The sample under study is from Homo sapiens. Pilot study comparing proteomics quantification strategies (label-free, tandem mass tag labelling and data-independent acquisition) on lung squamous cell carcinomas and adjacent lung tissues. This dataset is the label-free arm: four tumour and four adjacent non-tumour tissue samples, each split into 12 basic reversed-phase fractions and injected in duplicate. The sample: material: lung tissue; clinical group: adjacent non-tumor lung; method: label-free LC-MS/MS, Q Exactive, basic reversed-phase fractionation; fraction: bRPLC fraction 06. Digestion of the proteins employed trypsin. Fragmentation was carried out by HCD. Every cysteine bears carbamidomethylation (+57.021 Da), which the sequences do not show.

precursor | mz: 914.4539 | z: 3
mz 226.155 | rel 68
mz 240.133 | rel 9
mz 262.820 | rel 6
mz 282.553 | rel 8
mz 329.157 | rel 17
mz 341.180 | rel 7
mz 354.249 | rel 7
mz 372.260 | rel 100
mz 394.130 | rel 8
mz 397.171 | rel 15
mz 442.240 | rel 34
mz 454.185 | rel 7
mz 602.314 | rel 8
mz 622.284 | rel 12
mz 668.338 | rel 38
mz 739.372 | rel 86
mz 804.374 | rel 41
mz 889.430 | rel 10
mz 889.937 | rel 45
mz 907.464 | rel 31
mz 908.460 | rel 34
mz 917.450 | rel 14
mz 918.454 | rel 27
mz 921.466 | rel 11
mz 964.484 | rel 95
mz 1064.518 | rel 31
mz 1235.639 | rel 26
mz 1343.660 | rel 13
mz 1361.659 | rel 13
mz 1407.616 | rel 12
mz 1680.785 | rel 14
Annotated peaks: 226.16 [PK internal], 240.13 [APA internal], 329.16 [b2], 341.18 [DPK internal], 354.25 [y3-H2O], 372.26 [y3], 397.17 [PPSD internal], 442.24 [b3], 602.31 [y5], 668.34 [b5], 739.37 [b6], 804.37 [y7], 889.43 [y16++], 907.46 [b8], 908.46 [b8 M+1], 917.45 [y8], 964.48 [b9], 1064.52 [y9]
Proposed peptide: [+43.0058]-ERIPEAPAGPPSDFGLFLSDDDPKK
Confidence: very high, 99%
Modified residues: carbamylation on the N-terminus
Chemical formula: C122H185N31O41
Mass error: +2.0 ppm
Share of listed intensity explained: 76%
Taxon: Homo sapiens
Order not fixed by the main ion series: E1-R2, P4-E5, P7-A8, P10-L16, S19-D20, P23-K25